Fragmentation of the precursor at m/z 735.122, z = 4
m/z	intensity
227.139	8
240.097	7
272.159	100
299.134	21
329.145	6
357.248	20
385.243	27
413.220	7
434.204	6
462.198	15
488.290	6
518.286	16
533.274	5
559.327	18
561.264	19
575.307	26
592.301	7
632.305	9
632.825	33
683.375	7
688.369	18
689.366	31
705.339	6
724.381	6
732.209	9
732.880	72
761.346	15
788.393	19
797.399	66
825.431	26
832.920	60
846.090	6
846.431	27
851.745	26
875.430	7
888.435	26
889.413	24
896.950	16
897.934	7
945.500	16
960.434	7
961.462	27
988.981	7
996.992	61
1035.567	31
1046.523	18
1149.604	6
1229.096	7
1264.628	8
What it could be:
1. TGLIPSNYVAEQAESIDNPLHEAAK[+114.0429]R, 99%
Mods: a diglycine remnant of ubiquitin on K25
Elemental formula: C126H201N37O44
Explained intensity: 87%
Bond coverage: 18 of 25
Source protein: Osteoclast-stimulating factor 1 (Ostf1, Q62422)
Location: 58-83
Organism: Mus musculus
Fragment matches: {"b3": 272.159, "int(PSN)": 299.134, "int(AEQ)": 329.145, "a4": 357.248, "b4": 385.243, "y6^2+": 413.220, "int(PSNY)": 462.198, "y3": 488.290, "y8^2+": 518.286, "y4": 559.327, "int(PSNYV)": 561.264, "y9^2+": 575.307, "int(PSNYVA)": 632.305, "y10^2+": 632.825, "b7": 683.375, "y5": 688.369, "y11^2+": 689.366, "y12^2+": 732.880, "y13-H2O^2+": 788.393, "y13^2+": 797.399, "y6": 825.431, "y14^2+": 832.920, "b8": 846.431, "y22^3+": 851.745, "y15-NH3^2+": 888.435, "y15^2+": 896.950, "b9": 945.500, "y16^2+": 961.462, "y17^2+": 996.992, "y8": 1035.567, "y18^2+": 1046.523, "y9": 1149.604, "y10": 1264.628}

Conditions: Sample: Mus musculus. Sample details: material: macrophages; treatment: lipopolysaccharide; extract: K-ε-GG ubiquitin remnant peptide enrichment. Proteolysis was carried out with trypsin. Measured on Q Exactive (HCD).